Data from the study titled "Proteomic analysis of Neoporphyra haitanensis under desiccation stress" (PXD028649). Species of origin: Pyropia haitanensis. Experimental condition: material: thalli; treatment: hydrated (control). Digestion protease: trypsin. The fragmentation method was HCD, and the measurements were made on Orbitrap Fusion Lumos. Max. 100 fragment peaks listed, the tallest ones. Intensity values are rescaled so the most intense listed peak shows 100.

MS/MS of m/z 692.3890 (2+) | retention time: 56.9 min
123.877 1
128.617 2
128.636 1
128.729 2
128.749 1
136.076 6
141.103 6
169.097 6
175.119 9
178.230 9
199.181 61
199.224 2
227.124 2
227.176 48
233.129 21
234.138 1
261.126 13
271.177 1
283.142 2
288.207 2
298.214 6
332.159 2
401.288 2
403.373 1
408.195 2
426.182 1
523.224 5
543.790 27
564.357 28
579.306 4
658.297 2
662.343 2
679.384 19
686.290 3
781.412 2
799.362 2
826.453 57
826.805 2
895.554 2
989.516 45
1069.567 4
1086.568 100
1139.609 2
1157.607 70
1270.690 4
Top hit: IIAPYFDYIIR (secure, 99%)
PTMs: none | Chemical formula: C69H102N14O16 | Theoretical neutral mass: 1382.7598 Da | Precursor error: +2.6 ppm | Matched intensity: 93% | Cleavages seen: 10 of 10 | From protein: Allophycocyanin gamma subunit (apcD, M9PRP6) | Position in protein: 148-158
Fragment annotation:
- y1, 175.119
- y2, 288.207
- y3, 401.288
- y4, 564.357
- y5, 679.384
- y6, 826.453
- y7, 989.516
- y8, 1086.568
- y8++, 543.790
- y9, 1157.607
- y9++, 579.306
- y10, 1270.690
- b2, 227.176
- b3, 298.214
- y2-NH3, 271.177
- y5-NH3, 662.343
- y9-H2O, 1139.609
- a2, 199.181
- internal-AP-CO, 141.103
- internal-AP, 169.097
- internal-PY-CO, 233.129
- internal-PY, 261.126
- internal-PYF, 408.195
- internal-PYFD, 523.224
- internal-PYFDY, 686.290
- imm Y, 136.076